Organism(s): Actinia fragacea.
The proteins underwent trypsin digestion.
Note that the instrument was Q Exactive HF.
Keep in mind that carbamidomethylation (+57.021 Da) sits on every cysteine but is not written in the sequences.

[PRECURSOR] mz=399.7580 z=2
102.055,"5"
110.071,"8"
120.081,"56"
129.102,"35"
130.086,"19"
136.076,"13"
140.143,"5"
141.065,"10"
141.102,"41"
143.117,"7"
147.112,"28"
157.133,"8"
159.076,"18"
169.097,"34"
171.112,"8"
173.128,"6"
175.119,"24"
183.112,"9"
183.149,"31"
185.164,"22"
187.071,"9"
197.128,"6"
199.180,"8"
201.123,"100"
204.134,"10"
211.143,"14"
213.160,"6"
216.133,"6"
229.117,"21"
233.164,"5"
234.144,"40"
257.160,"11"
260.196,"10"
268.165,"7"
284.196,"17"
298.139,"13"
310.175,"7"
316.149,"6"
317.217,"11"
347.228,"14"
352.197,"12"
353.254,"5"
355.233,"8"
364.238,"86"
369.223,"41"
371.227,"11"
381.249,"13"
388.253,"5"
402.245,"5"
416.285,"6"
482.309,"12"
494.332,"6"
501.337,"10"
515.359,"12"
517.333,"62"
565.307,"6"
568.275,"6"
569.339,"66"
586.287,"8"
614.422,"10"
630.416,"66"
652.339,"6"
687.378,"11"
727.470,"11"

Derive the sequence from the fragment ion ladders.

The precursor sits at m/z 399.7580 with charge 2+, so the neutral mass is 797.501 Da.

Beginning at water plus a proton (19.018), read the y ions from the C-terminus:
y1 147.112: +128.094 = K
y2 234.144: +87.032 = S
y3 347.228: +113.084 = L/I
y5 517.333: +170.105 = a gap, perhaps A + V, or G + L/I
y6 630.416: +113.083 = L/I
y7 727.470: +97.054 = P
Going from the last y ion to the whole peptide (MH+): 71.04 = A

The steps fix APL{170.105}LSK, where a mass stands for residues that they leave open. Mass does not tell L from I, so L stands for either.

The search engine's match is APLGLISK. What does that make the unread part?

Gap 170.105 -> GL (170.106)
Total: 797.501 Da calculated, 797.501 Da from the precursor.

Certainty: 99%
Assignments: y(7)++ at 364.238, y(6) at 630.416, y(5) at 517.333, a(2) at 141.102, y(2) at 234.144, y(1)-H2O at 129.102, b(2) at 169.097, y(1) at 147.112, y(1)-NH3 at 130.086, internal-LGL at 284.196, y(3) at 347.228, internal-PLGL at 381.249, internal-GLIS at 371.227, y(7) at 727.470, y(7)-H2O++ at 355.233, internal-PLG at 268.165, y(2)-H2O at 216.133, internal-PLGLI at 494.332